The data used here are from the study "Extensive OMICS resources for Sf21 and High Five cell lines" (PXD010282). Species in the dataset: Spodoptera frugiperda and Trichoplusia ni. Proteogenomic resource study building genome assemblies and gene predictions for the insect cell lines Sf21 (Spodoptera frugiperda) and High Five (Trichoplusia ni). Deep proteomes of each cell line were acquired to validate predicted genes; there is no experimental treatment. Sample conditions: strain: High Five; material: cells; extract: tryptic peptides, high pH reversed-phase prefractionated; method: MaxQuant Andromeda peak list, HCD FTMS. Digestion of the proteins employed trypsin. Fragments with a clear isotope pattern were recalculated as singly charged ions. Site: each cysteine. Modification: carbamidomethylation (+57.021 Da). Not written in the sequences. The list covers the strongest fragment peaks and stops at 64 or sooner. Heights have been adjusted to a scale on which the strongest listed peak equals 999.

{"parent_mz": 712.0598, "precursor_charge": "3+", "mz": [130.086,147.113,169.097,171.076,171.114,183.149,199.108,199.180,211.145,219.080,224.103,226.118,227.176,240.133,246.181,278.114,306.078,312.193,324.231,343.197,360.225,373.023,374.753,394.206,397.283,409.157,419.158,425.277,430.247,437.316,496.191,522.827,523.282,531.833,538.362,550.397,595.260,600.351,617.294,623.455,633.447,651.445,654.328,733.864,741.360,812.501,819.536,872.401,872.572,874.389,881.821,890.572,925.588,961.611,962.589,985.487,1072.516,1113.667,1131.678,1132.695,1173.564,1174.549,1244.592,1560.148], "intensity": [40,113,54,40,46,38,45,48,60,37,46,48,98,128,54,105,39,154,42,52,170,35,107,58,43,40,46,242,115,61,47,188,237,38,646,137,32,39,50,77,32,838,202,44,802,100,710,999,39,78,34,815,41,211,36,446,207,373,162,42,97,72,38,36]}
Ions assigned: 872.40 is y7; 651.45 is b6; 890.57 is b9; 741.36 is y6; 819.54 is b8; 538.36 is b5; 985.49 is y8; 425.28 is b4; 961.61 is b10; 1072.52 is y9; 654.33 is y5; 360.23 is y3; 1131.68 is b12-H2O; 312.19 is b3; 550.40 is int PIIII; 240.13 is int PAA; 147.11 is y1; 278.11 is int YN; 227.18 is int II; 1173.56 is y10; 437.32 is int PIII; 211.15 is int PI; 169.10 is int PA; 246.18 is y2; 343.20 is y3-NH3; 199.18 is int II-CO; 171.11 is a2; 199.11 is b2; 397.28 is a4; 324.23 is int PII; 130.09 is y1-NH3; 409.16 is int MYN; 183.15 is int PI-CO; 1244.59 is y11; 219.08 is int MS
Leading candidate: TPIIIIPAAATSLMSMYNVK - secure, 98%
Mods: none; Calculated mass: 2133.1578 Da; Share of listed intensity explained: 79%; Backbone bonds with an ion: 16 of 19; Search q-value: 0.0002; Organism: Trichoplusia ni; Precursor neutral mass: 2133.158 Da